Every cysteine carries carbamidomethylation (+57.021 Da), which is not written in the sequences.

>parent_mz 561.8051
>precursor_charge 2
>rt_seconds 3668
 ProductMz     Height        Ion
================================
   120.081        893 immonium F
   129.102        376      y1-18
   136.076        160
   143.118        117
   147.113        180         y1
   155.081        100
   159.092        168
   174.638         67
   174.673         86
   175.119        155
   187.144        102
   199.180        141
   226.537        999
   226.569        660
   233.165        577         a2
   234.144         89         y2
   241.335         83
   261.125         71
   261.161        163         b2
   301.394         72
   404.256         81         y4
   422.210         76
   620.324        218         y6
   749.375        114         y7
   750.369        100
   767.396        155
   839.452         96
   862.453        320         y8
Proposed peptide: FLLETDGLSK (prob. 99%)
Modifications: none | Formula: C51H83N11O17 | Precursor mass error: -1.1 ppm | Matched intensity: 47% | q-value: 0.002 | Order not shown by the fragments: F1-L2, T5-D6, G7-L8

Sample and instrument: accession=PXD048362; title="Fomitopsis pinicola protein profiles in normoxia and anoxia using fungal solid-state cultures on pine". Source organism: Fomitopsis pinicola. Cleavage enzyme: trypsin. Spectrometer: Orbitrap Exploris 480.